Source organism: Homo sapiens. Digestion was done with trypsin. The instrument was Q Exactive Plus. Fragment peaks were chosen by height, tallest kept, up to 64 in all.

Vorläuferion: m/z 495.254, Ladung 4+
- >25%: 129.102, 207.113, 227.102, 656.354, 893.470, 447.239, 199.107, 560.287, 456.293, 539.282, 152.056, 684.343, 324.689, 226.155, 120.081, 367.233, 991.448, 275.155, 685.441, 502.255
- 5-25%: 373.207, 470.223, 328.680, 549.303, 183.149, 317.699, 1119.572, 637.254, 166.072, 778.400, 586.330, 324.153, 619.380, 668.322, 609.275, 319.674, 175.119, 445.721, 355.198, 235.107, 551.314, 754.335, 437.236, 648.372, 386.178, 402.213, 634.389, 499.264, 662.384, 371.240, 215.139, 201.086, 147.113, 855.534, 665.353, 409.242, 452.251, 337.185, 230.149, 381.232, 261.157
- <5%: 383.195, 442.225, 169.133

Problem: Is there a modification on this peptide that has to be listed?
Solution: Yes, it is modified: phosphorylation on S14.

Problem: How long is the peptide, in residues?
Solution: The peptide is 17 residues long.

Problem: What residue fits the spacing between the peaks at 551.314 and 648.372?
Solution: Gap 97.058: proline (P), residue mass 97.053.

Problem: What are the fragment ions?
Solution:
m/z 129.102: y1-H2O
m/z 147.113: y1
m/z 169.133: a2
m/z 324.153: PEP internal
m/z 324.689: b6 2+
m/z 355.198: y3-H2O
m/z 373.207: y3
m/z 381.232: b7 2+
m/z 437.236: PEPI internal
m/z 442.225: y4-H3PO4
m/z 447.239: y8-H3PO4 2+
m/z 452.251: PKPE internal
m/z 539.282: y5-H3PO4
m/z 549.303: PKPEP internal
m/z 551.314: b5
m/z 560.287: y10-H3PO4 2+
m/z 609.275: y10 2+
m/z 637.254: y5
m/z 648.372: b6
m/z 662.384: PKPEPI internal
m/z 665.353: y12-H3PO4 2+
m/z 668.322: y6-H3PO4
m/z 778.400: y14-H3PO4 2+
m/z 893.470: y8-H3PO4
m/z 991.448: y8
m/z 1119.572: y10-H3PO4

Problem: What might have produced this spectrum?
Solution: VPKPEPIPEPKEPS[Phospho]PEK - very strong, 99%

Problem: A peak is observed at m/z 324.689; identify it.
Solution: Peak m/z 324.689 -> b6 2+: the first 6 residues (VPKPEP), charge 2+.

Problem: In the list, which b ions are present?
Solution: b5, b6 and b7.

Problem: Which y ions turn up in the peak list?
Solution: y1, y3, y5, y8 and y10.